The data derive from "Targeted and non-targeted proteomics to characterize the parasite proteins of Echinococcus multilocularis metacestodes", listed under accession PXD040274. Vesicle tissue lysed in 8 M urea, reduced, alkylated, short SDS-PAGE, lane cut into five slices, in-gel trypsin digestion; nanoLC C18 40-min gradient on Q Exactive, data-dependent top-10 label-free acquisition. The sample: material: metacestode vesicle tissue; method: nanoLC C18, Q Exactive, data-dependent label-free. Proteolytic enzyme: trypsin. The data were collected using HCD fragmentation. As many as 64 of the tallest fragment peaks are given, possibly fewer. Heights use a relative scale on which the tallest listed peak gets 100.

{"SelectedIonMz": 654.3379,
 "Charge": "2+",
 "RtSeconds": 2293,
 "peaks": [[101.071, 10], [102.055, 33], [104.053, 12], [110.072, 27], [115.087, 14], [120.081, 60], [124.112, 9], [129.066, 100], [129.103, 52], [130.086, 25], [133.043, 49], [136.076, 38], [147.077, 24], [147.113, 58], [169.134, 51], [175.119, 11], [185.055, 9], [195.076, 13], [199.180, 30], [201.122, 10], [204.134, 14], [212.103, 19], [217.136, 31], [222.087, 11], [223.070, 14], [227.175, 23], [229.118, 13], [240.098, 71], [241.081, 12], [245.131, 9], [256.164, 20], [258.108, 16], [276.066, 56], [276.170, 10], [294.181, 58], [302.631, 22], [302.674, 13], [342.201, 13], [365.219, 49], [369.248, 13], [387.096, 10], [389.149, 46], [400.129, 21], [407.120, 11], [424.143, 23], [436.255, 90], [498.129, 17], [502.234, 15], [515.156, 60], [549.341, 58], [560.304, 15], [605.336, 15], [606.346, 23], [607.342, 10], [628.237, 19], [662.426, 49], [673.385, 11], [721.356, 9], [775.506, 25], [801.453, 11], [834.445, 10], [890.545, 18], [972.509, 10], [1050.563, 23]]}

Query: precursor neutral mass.
In daltons, 1306.661, from (m/z − 1.00728) × 2.

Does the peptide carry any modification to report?
Yes. The peptide carries the following: carbamidomethylation on C3.

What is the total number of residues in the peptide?
It contains 11 residues.

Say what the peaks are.
147.113: y1 +K; 294.181: y2 +F; 365.219: y3 +A; 436.255: y4 +A; 549.341: y5 +I; 662.426: y6 +L; 775.506: y7 +L; 890.545: y8 +D; 1050.563: y9 +C(cam); 258.108: b2 +EQ; 129.103: y1-H2O; 130.086: y1-NH3; 276.170: y2-H2O; 240.098: b2-H2O; 241.081: b2-NH3; 400.129: b3-H2O; 515.156: b4-H2O; 628.237: b5-H2O; 102.055: a1; 199.180: internal LL-CO; 201.122: internal DL-CO; 227.175: internal LL; 229.118: internal DL; 256.164: internal IAA; 276.066: internal C(cam)D; 342.201: internal DLL; 369.248: internal LIAA; 389.149: internal C(cam)DL; 502.234: internal C(cam)DLL; 101.071: Q immonium; 120.081: F immonium; 133.043: C(cam) immonium

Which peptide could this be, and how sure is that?
EQC(cam)DLLIAAFK, probability 99%

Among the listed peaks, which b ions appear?
b2.

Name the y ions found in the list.
y1, y2, y3, y4, y5, y6, y7, y8 and y9.